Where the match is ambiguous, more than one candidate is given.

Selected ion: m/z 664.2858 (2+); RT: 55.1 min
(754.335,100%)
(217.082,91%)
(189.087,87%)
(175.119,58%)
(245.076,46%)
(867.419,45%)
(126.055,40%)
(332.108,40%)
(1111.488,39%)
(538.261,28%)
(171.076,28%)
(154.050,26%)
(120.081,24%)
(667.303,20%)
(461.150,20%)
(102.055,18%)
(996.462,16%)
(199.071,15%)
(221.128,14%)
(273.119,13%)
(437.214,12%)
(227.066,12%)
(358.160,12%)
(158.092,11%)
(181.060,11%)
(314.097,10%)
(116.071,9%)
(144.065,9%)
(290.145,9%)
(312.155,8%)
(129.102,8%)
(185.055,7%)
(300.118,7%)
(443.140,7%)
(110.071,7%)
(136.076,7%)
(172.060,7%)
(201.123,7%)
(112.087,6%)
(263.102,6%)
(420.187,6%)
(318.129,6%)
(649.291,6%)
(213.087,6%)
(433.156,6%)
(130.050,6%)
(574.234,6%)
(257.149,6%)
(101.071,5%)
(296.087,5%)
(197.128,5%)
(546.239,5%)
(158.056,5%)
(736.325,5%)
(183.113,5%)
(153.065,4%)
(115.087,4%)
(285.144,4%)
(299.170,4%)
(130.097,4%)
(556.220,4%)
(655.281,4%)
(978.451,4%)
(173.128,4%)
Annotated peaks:
y1 +R	175.119
y2 +D	290.145
y3 +F	437.214
y4 +T	538.261
y5 +E	667.303
y6 +S	754.335
y7 +L	867.419
y8 +E	996.462
y9 +D	1111.488
b2 +SE	217.082
b3 +D	332.108
b4 +E	461.150
b5 +L	574.234
y1-NH3	158.092
y2-NH3	273.119
y3-NH3	420.187
y5-H2O	649.291
y6-H2O	736.325
y8-H2O	978.451
b2-H2O	199.071
b3-H2O	314.097
b4-H2O	443.140
b5-H2O	556.220
a2	189.087
a4	433.156
a5	546.239
prec-H2O++	655.281
internal-LS-CO	173.128
internal-LS-H2O	183.113
internal-LS	201.123
internal-ED-H2O	227.066
internal-ED	245.076
internal-FD	263.102
internal-SET-H2O	300.118
internal-SET	318.129
internal-DEL	358.160
E immonium	102.055
R-NH3 immonium	112.087
F immonium	120.081
First choice: SEDELSETFDR (prob. 99%)
Backbone bonds with an ion: 9 of 10
Protein match: MICOS complex subunit MIC10 (Bm4332, A0A0H5S8G9)
Protein positions: 5-15
Organism: Brugia malayi
Observed mass: 1326.557 Da
Stretches of unproven order: S1-E2

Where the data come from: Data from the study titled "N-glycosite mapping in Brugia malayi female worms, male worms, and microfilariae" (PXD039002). Origin (species): Brugia malayi. Worm lysis in SDS/DTT, FASP trypsin digestion, optional Fbs1-GYR N-glycopeptide enrichment, PNGase F deglycosylation in 18O water; nanoLC C18 (Aurora 25 cm) 180 min gradient, Q Exactive, top-10 stepped-energy HCD, technical triplicates. Cleaved with trypsin. Instrument: Q Exactive (fragmentation by HCD).